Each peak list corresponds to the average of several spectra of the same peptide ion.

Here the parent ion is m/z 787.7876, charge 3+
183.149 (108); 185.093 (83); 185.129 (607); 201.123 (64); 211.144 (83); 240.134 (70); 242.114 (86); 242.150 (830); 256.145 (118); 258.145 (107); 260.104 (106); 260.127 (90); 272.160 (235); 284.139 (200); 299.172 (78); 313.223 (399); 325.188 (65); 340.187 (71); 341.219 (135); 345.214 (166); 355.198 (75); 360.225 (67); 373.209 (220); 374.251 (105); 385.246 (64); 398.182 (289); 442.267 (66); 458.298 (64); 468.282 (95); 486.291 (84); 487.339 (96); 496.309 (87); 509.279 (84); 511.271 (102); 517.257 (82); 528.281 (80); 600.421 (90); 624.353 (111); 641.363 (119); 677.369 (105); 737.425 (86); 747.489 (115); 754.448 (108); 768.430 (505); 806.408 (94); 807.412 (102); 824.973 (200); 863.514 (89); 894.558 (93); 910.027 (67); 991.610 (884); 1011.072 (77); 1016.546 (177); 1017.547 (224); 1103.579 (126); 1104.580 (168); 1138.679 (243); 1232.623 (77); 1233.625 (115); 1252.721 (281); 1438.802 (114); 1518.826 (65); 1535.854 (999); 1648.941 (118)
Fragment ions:
- y3 +ARK, 374.251
- y4 +I, 487.339
- y5 +L, 600.421
- y6 +F, 747.489
- y7 +F, 894.558
- y8 +P, 991.610
- y8^2, 496.309
- y9 +F, 1138.679
- y10 +N, 1252.721
- y11 +W, 1438.802
- y12 +P, 1535.854
- y12^2, 768.430
- y13 +L, 1648.941
- y13^2, 824.973
- y15^2 +GI, 910.027
- y17^2 +TT, 1011.072
- b2 +AL, 185.129
- b3 +G, 242.150
- b4 +V, 341.219
- b5 +T, 442.267
- y12-17, 1518.826
- a4, 313.223
- int LP-28, 183.149
- int VT, 201.123
- int LP, 211.144
- int GVT-18, 240.134
- int TTG-18, 242.114
- int PW-28, 256.145
- int GVT, 258.145
- int TTG, 260.127
- int TGI, 272.160
- int PW, 284.139
- int TTGI, 373.209
- int TGIL, 385.246
- int PWN, 398.182
- int LPWN, 511.271
Shortlist:
1. ALGVTTGILPWNFPFFLIARK [0.99]
Modified residues: none; Chemical formula: C117H177N27O25; Calculated monoisotopic mass: 2360.3409 Da; Taxon: Escherichia coli; Stretches of unproven order: A1-L2, G7-I8, A19-K21

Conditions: Organism of origin: Escherichia coli. Fragmentation = HCD.